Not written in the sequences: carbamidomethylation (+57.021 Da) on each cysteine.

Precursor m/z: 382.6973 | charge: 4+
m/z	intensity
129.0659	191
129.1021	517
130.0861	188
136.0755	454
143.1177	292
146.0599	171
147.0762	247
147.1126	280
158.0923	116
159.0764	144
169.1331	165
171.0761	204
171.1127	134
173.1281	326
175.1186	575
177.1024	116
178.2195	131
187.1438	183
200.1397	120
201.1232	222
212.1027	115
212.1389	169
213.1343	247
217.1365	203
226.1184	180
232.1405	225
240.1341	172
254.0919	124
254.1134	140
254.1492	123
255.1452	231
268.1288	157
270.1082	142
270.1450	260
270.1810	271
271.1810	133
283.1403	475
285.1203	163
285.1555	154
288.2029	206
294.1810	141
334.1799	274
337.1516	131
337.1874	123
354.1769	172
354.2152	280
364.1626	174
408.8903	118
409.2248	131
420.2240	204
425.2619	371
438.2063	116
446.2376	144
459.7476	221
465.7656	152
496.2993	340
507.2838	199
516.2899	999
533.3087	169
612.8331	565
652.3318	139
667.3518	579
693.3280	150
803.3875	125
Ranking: {"SSEGVRPDGFAHIR": "80%"}
Measured neutral mass: 1526.760 Da
Peak annotations: 147.0762 a2, 158.0923 y1-17, 175.1186 y1, 213.1343 y3^2, 288.2029 y2, 408.8903 y11^3, 409.2248 y11^3 13C, 425.2619 y3, 496.2993 y4, 612.8331 y11^2

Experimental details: Derived from Homo sapiens. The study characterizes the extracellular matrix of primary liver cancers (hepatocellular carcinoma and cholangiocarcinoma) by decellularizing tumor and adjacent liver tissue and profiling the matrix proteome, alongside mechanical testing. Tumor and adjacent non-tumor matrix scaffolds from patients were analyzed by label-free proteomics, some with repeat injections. The proteins underwent trypsin digestion. The instrument in this experiment was Orbitrap Fusion Lumos; ions were fragmented by HCD.